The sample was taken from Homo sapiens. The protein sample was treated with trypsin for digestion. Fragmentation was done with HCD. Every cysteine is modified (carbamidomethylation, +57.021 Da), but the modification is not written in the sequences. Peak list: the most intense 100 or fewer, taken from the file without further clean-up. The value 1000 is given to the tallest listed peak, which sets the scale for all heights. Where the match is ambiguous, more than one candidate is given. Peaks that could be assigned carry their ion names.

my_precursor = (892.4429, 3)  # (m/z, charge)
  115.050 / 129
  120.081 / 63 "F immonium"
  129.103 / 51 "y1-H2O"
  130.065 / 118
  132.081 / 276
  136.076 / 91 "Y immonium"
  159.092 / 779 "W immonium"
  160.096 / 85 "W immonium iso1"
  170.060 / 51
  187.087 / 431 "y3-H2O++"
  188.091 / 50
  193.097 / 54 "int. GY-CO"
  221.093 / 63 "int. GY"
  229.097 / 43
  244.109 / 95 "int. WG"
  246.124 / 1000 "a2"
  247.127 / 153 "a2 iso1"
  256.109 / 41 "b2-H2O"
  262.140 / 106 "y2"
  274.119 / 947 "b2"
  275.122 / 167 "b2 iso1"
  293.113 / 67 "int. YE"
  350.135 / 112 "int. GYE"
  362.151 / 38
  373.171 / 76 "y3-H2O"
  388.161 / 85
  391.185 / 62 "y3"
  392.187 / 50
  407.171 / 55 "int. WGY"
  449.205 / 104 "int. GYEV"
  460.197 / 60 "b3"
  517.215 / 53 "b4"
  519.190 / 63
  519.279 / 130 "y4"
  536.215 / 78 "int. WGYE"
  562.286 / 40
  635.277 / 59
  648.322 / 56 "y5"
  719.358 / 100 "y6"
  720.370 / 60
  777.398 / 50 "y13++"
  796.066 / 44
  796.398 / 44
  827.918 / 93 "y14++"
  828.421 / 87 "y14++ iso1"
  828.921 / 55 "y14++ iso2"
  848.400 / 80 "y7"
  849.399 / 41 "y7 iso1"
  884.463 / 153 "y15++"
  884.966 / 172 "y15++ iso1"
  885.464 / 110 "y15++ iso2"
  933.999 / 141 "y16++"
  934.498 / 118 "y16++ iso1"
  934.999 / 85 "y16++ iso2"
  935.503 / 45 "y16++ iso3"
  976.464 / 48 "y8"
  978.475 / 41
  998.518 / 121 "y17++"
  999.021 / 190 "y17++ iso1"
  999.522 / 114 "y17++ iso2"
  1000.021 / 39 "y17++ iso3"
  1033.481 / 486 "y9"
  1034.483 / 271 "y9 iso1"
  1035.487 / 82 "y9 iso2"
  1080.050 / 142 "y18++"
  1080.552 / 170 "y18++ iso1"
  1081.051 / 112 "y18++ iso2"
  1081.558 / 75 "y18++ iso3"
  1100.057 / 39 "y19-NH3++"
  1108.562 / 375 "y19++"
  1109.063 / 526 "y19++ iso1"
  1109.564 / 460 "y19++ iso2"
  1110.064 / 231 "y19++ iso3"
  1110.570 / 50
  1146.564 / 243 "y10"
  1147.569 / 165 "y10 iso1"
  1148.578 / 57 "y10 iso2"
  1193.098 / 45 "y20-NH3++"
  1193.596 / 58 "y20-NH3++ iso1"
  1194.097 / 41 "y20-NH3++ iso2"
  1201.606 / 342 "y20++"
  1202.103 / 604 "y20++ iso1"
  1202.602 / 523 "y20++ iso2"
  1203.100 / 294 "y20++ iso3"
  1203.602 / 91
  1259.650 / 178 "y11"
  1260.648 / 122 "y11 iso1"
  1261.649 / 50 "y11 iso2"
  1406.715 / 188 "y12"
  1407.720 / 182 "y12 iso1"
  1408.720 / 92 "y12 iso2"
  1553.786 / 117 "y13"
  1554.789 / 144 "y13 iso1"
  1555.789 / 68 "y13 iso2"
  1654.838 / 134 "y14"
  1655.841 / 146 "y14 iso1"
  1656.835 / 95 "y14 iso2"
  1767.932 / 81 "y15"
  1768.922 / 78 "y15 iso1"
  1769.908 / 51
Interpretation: SWWGYEVLTFFLLGQEAEKEDK
Probability: 0.99
Also possible: -
Monoisotopic mass: 2674.2955 Da
Error: +4.2 ppm
Matched intensity: 91%
Bonds covered: 19 of 21
Observed mass: 2674.307 Da